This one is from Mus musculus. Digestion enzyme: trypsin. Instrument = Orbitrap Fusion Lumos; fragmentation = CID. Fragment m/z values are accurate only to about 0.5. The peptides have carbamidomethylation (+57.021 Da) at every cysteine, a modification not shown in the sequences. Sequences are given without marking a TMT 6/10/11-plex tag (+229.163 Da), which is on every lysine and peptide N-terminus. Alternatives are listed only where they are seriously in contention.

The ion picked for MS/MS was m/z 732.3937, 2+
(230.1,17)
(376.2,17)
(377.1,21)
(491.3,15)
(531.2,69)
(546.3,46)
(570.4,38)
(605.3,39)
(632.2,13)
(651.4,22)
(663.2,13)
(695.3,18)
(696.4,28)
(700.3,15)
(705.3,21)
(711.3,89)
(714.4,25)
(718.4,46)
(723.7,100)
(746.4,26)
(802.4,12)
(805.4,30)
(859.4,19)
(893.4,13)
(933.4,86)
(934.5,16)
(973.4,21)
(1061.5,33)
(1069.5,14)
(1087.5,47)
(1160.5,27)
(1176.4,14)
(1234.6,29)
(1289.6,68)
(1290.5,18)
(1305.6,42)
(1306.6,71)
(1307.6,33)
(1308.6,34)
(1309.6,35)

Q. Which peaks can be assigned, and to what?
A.
y4	531.2
y6 +SQ	746.4
y7 +L	859.4
y8 +N	973.4
y9 +N	1087.5
b1 +F	377.1
b2 +N	491.3
b3 +N	605.3
b4 +L	718.4
b5 +S	805.4
b6 +Q	933.4
b7 +Q	1061.5
b8 +V	1160.5
b9 +E	1289.6
y9-18	1069.5
b4-18	700.3
p-18(2+)	723.7
b6+i	934.5
b9+i	1290.5

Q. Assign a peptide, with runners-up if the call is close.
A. FNNLSQQVER, probability 0.99

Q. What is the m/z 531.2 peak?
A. The ion at m/z 531.2 is y4, corresponding to the last 4 residues (QVER), charge 1+.